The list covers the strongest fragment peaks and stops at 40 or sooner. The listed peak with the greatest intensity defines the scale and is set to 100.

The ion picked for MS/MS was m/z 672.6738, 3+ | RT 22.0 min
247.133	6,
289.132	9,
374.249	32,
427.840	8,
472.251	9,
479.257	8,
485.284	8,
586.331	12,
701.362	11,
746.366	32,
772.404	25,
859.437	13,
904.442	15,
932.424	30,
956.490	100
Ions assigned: 374.25 y3; 586.33 y5; 746.37 y6; 859.44 y7; 956.49 y8; 472.25 b4; 701.36 b6; 772.40 b7; 932.42 b8; 289.13 int. C[Carbamidomethyl]K
Putative IDs: {"SRIDTQAC[Carbamidomethyl]KPLC[Carbamidomethyl]PDKAR": "99%"}
Mods: carbamidomethylation on C8 and carbamidomethylation on C12
Formula: C82H142N28O27S2
Share of listed intensity explained: 86%
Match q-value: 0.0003
Protein's organism: Salmo salar
Neutral mass: 2015.000 Da
Order not shown by the fragments: S1-D4, T5-Q6, P13-D14, K15-R17

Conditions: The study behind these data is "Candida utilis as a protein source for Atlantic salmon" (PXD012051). Species: Salmo salar. Atlantic salmon were fed a fishmeal control diet or diets with soybean meal and/or Candida utilis yeast to study distal intestine responses and plasma proteome changes. Plasma from four fish per diet (fishmeal, soybean meal, soybean meal plus 200 g/kg C. utilis, fishmeal plus 200 g/kg C. utilis) was sampled after 30 days of feeding and analysed by label-free proteomics. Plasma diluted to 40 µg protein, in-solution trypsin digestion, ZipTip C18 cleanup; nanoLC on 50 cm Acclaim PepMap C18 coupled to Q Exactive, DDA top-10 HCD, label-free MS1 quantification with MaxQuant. Recorded for this sample: material: blood plasma. Digestion of the proteins employed trypsin. Run on Q Exactive.